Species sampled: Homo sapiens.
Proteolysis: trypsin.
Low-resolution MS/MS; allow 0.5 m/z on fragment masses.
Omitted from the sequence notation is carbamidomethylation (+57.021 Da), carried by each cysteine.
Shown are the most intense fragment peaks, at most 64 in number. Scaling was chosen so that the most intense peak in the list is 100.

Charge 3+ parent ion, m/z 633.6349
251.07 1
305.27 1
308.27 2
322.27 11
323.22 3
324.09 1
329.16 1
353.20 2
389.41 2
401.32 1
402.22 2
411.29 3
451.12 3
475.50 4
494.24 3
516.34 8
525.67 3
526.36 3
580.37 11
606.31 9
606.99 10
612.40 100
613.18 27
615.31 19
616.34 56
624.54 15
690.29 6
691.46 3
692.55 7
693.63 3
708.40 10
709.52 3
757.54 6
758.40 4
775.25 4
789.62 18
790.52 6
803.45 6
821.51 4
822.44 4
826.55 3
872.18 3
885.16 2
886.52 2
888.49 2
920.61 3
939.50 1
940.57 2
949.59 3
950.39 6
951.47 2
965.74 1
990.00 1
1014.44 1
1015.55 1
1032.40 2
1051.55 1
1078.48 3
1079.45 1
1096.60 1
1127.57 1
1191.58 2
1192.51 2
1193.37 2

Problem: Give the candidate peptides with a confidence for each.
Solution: RDEDSSLM[+15.9949]QLKEEFR (prob. 0.99)

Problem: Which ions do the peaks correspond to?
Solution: y2 at 322.27, y4 at 580.37, y5 at 708.40, y6 at 821.51, y6++ at 411.29, y7 at 949.59, y7++ at 475.50, y8 at 1096.60, y11++ at 692.55, y14++ at 872.18, b4 at 516.34, b6 at 690.29, b7 at 803.45, b8 at 950.39, b9 at 1078.48, b10 at 1191.58, b13++ at 789.62, y5 isotope at 709.52, b8 isotope at 951.47, b9 isotope at 1079.45, b10 isotope at 1192.51

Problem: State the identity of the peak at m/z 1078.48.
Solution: The m/z 1078.48 peak is b9, meaning the first 9 residues (RDEDSSLMQ), charge 1+.

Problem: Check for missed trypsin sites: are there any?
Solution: The missed-cleavage count is 2, with no cut after R1 and K11.

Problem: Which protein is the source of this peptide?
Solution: Roquin-1 (RC3H1, Q5TC82), residues 260 to 274; number of other genes with the same peptide: 1.